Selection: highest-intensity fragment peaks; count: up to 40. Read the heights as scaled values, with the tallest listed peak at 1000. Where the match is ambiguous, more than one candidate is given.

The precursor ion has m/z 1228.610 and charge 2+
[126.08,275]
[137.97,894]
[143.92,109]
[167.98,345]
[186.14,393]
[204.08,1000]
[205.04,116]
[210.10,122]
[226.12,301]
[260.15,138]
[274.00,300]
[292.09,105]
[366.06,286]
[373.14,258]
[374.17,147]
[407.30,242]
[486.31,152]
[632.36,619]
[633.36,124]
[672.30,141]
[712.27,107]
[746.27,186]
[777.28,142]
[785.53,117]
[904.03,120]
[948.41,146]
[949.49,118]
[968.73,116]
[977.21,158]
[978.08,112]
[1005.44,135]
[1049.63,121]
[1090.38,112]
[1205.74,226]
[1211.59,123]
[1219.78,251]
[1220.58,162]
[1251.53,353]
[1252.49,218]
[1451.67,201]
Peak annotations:
260.15 → y2 +IK
407.30 → y3 +F
632.36 → y5 +PQ
746.27 → y6 +N
1005.44 → y8 +MQ
1205.74 → y10 +TV
672.30 → b6
785.53 → b7 +L
948.41 → b8 +Y
1049.63 → b9 +T
1251.53 → b11 +SD
1451.67 → b13 +TV
1219.78 → precursor-H2O(2+)
633.36 → y5 M+1
1252.49 → b11 M+1
Putative IDs:
1) IRGESELYTSDTVMQNPQFIK (near certain)
Mods: none | Elemental formula: C107H170N28O36S | Calculated monoisotopic mass: 2455.2053 Da | Explained intensity: 35% | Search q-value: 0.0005 | Protein: Semaphorin-7A (SEMA7A, O75326) | Taxon: Homo sapiens | Order not shown by the fragments: I1-E6, S10-D11, T12-V13, M14-Q15, P17-Q18, I20-K21

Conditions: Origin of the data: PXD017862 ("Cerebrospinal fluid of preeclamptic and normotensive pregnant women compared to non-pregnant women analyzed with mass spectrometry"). The biological material was derived from Homo sapiens. Recorded for this sample: material: cerebrospinal fluid; clinical group: non-pregnant. The proteins were cleaved with trypsin. The spectra come from Orbitrap Fusion Lumos, and fragmentation was by HCD. Low-resolution MS/MS; allow 0.5 m/z on fragment masses.